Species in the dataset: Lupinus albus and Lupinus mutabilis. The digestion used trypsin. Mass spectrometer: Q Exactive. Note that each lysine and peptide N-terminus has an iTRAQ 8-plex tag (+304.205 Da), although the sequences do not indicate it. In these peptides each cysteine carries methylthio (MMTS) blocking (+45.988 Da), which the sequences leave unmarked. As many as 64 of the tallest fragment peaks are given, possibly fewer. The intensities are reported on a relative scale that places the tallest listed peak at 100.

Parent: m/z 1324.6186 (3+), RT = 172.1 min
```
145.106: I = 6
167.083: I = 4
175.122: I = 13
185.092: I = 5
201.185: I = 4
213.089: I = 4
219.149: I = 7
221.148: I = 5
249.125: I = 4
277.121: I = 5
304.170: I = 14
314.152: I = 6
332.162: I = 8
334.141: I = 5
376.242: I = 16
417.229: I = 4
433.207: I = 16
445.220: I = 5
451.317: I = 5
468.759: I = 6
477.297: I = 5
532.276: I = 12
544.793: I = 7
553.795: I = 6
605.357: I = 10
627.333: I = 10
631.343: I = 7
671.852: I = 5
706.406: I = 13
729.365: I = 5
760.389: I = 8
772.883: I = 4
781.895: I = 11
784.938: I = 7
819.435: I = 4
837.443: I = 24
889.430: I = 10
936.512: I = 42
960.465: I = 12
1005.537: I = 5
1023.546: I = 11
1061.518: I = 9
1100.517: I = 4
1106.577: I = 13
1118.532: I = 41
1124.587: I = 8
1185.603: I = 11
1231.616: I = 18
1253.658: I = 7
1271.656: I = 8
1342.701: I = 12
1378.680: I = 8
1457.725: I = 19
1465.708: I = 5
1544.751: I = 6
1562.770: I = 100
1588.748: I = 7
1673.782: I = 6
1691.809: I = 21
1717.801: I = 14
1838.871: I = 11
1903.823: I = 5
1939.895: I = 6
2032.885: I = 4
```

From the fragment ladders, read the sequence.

A neutral mass of 3970.834 Da follows from the precursor at m/z 1324.6186 with charge 3+.

Series: y; read from: C-terminus; start: water plus a proton (19.018):
y1 175.122: +156.104 = R
y3 433.207: +258.085 = tentatively E + E
y4 532.276: +99.069 = V
y5 631.343: +99.067 = V
y6 760.389: +129.046 = E
y7 889.430: +129.041 = E
y8 960.465: +71.035 = A
y9 1061.518: +101.053 = T
y10 1118.532: +57.014 = G
y11 1231.616: +113.084 = L/I
y12 1378.680: +147.064 = F
y13 1465.708: +87.028 = S
y14 1562.770: +97.062 = P
y15 1691.809: +129.039 = E
y16 1838.871: +147.062 = F
Subtract the last y ion from the whole peptide (MH+): 2132.97 = an unresolved gap

b ions: N-terminus first, starting mass one proton (1.007):
b2 477.297: +476.290 = a mass that would fit A + T, after taking off the terminal +304.21
b? 605.357: +128.060 = a mass that would fit Q, or A + G
b? 706.406: +101.049 = T
b? 837.443: +131.037 = M
b? 936.512: +99.069 = V
b? 1023.546: +87.034 = S
b? 1124.587: +101.041 = T
b? 1271.656: +147.069 = F
b? 1342.701: +71.045 = A
b? 1457.725: +115.024 = D
b? 1588.748: +131.023 = M
b? 1717.801: +129.053 = E

Between the cleavages of b 1717.801 and y 1838.871, by the precursor mass: 416.18 = an unresolved gap

These singly charged ions give only part of the sequence: [476.290 Da][128.060 Da]TMVSTFADME[416.18 Da]FEPSFLGTAEEVV[258.085 Da]R. Leu and Ile weigh the same, so both are written L.

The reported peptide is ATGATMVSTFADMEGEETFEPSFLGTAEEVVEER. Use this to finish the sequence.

Gap 476.290 -> [iTRAQ8plex]-AT (476.290)
Gap 128.060 -> GA (128.059)
Gap 416.18 -> GEET (416.154)
Gap 258.085 -> EE (258.085)
Calculated mass 3970.828 Da; observed 3970.834 Da.

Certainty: confident
Peaks accounted for: 175.122 is y1; 433.207 is y3; 532.276 is y4; 631.343 is y5; 760.389 is y6; 889.430 is y7; 445.220 is y7++; 960.465 is y8; 1061.518 is y9; 1118.532 is y10; 1231.616 is y11; 1378.680 is y12; 1465.708 is y13; 1562.770 is y14; 781.895 is y14++; 1691.809 is y15; 1838.871 is y16; 1939.895 is y17; 477.297 is b2; 605.357 is b4; 706.406 is b5; 837.443 is b6; 936.512 is b7; 1023.546 is b8; 1124.587 is b9; 1271.656 is b10; 1342.701 is b11; 1457.725 is b12; 1588.748 is b13; 1717.801 is b14; 2032.885 is b17; 1100.517 is y10-H2O; 1544.751 is y14-H2O; 772.883 is y14-H2O++; 1673.782 is y15-H2O; 819.435 is b6-H2O; 1005.537 is b8-H2O; 1106.577 is b9-H2O; 1253.658 is b10-H2O; 167.083 is PS-H2O internal; 185.092 is PS internal; 249.125 is TF internal; 314.152 is TMV-H2O internal; 332.162 is TMV internal; 334.141 is FAD internal